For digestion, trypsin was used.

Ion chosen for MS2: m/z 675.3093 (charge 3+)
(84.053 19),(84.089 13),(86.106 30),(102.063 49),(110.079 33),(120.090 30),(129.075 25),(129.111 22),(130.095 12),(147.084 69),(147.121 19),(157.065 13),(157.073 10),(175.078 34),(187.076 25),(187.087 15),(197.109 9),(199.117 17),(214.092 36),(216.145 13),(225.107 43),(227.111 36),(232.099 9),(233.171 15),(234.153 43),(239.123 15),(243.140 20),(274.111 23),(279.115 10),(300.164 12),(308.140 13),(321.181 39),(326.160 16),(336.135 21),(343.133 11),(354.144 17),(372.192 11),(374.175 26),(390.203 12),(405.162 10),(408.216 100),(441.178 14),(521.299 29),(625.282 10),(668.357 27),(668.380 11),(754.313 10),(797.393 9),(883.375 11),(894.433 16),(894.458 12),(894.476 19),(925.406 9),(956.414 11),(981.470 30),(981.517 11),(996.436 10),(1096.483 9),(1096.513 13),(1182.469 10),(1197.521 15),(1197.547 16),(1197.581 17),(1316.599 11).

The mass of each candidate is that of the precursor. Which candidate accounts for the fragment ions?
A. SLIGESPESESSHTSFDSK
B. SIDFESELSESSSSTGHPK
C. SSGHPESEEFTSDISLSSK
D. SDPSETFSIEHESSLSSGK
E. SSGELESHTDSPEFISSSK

Candidate E.

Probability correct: 0.99
Marked peaks:
- y_3+, 321.181
- y_4+, 408.216
- y_5+, 521.299
- y_6+, 668.357
- y_7+, 797.393
- y_8+, 894.458
- y_9+, 981.470
- y_10+, 1096.513
- y_11+, 1197.547
- y_4-H2O+, 390.203
- y_12-H2O+, 1316.599